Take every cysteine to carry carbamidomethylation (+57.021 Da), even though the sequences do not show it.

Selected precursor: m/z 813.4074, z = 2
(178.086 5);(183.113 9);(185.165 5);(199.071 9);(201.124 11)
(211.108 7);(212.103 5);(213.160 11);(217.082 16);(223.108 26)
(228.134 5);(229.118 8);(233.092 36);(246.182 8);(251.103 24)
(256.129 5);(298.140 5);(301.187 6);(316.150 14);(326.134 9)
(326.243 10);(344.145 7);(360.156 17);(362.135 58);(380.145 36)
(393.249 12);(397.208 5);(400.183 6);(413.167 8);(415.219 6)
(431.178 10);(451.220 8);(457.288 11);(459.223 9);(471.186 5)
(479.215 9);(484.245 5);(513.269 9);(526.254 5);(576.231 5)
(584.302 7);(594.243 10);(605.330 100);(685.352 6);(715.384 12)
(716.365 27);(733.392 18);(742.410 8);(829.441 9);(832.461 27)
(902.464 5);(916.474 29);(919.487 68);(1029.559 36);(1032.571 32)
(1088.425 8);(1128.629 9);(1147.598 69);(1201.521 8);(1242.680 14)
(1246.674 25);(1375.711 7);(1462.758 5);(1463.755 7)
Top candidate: YSEVDLSVQPDFVK
ID confidence: 99%
Elemental formula: C74H112N16O25
Calculated monoisotopic mass: 1624.7985 Da
Mass error: +1.1 ppm
Matched intensity: 77%
Backbone bonds with an ion: 11 of 13
Protein's organism: Aquifex aeolicus
Order taken from the database: P10-D11, V13-K14
Matched peaks: 183.113 [LS-H2O internal], 199.071 [SE-H2O internal], 201.124 [LS internal], 211.108 [EV-H2O internal], 217.082 [SE internal], 223.108 [a(2)], 228.134 [VQ internal], 229.118 [EV internal], 233.092 [b(2)-H2O], 246.182 [y(2)], 251.103 [b(2)], 298.140 [SEV-H2O internal], 316.150 [SEV internal], 326.134 [EVD-H2O internal], 344.145 [EVD internal], 360.156 [PDF internal], 362.135 [b(3)-H2O], 380.145 [b(3)], 393.249 [y(3)], 415.219 [VDLS internal], 431.178 [SEVD internal], 451.220 [a(4)], 459.223 [PDFV internal], 479.215 [b(4)], 576.231 [b(5)-H2O], 594.243 [b(5)], 605.330 [y(5)], 715.384 [y(6)-H2O], 716.365 [y(6)-NH3], 733.392 [y(6)], 832.461 [y(7)], 902.464 [y(8)-NH3], 919.487 [y(8)], 1032.571 [y(9)], 1147.598 [y(10)], 1246.674 [y(11)], 1375.711 [y(12)], 1462.758 [y(13)], 1463.755 [y(13) isotope]

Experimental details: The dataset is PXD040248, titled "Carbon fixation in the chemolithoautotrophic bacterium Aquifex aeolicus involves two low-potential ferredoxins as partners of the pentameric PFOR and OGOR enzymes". This one is from Aquifex aeolicus. Sample conditions: strain: VF5; material: cells; medium: SME mineral medium with H2/CO2 and thiosulfate; time: late exponential phase; extract: soluble fraction. Protein digestion was performed with trypsin. The mass spectrometer used was Q Exactive, with HCD as the fragmentation method.